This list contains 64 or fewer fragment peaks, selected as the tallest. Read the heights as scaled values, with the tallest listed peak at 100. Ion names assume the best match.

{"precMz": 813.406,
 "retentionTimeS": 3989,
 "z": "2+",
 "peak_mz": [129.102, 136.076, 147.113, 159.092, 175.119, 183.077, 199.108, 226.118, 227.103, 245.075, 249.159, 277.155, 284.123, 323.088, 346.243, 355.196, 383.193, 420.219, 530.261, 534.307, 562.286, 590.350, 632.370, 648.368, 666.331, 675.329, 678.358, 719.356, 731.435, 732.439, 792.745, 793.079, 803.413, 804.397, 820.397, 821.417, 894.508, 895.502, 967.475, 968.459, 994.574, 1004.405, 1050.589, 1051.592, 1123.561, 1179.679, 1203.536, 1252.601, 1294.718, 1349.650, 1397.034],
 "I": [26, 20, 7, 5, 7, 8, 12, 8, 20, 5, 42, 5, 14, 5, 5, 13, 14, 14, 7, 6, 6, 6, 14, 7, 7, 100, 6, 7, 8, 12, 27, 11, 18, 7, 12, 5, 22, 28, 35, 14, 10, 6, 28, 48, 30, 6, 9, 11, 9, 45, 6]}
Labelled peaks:
675.329 → y12++
1349.650 → y12
249.159 → a2
967.475 → y8
1123.561 → y10
129.102 → y1-H2O
227.103 → int(PE)
136.076 → immonium Y
383.193 → int(PEGV)
284.123 → int(PEG)
199.108 → int(PE-CO)
820.397 → y7
1252.601 → y11
147.113 → y1
530.261 → int(PEGVF)
666.331 → y12-H2O++
719.356 → y6
804.397 → parent-H2O++
562.286 → y10++
277.155 → b2
346.243 → y3
245.075 → int(ED)
Best match: YIPEGVFTEEDAKK
Confidence: near certain, 99%
Other contenders: none
PTMs: none; Elemental formula: C74H112N16O25; Protein: YnaD (BATR1942_01300, A0ABM5LTX4); Residues: 33-46; Taxon: Bacillus atrophaeus; Observed mass: 1624.797 Da; Residues the ladder does not order: Y1-I2, G5-V6, E9-D11, A12-K13
Probable co-eluting peptide: EAEDKGVYVVISTGR (2+, m/z 811.92): y1 175.119, y4 420.219, y6 632.370, y7 731.435, y8 894.508, y10 1050.589

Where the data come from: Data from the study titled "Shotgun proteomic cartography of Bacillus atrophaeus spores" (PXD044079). The origin of the sample is Bacillus atrophaeus ATCC 9372. Conditions of this sample: strain: ATCC 9372; material: spores; extract: SDS-PAGE single band, trypsin digest. Enzyme: trypsin. The experiment used Q Exactive HF as its mass spectrometer.